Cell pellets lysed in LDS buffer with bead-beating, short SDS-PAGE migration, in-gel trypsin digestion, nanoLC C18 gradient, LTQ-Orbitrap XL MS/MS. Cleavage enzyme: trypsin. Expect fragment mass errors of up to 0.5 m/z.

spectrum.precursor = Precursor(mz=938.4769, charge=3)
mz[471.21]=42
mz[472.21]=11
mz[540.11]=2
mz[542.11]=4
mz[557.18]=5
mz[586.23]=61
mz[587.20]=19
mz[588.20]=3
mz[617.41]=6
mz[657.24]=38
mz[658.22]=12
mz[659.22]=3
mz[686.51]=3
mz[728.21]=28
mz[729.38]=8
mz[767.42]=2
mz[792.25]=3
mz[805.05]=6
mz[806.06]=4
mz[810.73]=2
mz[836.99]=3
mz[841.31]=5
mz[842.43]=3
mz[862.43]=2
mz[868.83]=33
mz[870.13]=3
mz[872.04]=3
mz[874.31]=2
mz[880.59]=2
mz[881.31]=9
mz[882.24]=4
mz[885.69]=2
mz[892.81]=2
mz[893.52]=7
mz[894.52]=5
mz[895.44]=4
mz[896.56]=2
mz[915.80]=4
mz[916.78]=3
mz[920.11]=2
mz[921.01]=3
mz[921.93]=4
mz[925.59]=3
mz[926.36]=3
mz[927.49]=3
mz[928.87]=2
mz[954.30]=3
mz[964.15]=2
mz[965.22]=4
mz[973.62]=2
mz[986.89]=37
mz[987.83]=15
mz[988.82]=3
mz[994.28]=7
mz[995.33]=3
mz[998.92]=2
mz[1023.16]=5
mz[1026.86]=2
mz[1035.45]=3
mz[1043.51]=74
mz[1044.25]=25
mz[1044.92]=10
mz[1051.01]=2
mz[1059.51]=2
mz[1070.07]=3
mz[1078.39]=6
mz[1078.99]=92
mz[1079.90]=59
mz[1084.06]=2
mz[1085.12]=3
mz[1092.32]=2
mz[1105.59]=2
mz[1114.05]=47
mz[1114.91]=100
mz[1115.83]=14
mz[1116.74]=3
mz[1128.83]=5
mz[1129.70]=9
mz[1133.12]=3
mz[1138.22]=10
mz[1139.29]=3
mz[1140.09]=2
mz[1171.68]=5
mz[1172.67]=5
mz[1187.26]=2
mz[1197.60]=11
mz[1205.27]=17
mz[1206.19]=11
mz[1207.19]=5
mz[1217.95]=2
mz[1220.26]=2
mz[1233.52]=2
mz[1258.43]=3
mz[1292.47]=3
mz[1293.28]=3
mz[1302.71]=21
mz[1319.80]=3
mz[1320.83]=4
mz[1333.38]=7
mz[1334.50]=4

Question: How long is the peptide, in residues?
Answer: It contains 27 residues.

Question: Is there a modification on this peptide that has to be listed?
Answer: No, there is none to report.

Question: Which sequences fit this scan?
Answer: EADQLPYFGALSPQEAAALLAADPQAR, probability 99%

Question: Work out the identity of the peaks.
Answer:
471.21 → y4
586.23 → y5
657.24 → y6
728.21 → y7
841.31 → y8
998.92 → y20^2
557.18 → b5
1292.47 → b12
986.89 → b19^2
1043.51 → b20^2
1078.99 → b21^2
1114.91 → b22^2
540.11 → b5-NH3
472.21 → y4 M+1
587.20 → y5 M+1
658.22 → y6 M+1
729.38 → y7 M+1
842.43 → y8 M+1

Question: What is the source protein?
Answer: Rhodanese-like domain-containing protein (DEE74_00180, A0A2P4RJX2, Ralstonia pickettii), residues 20 to 46 (not unique: other genes encoding it, 1).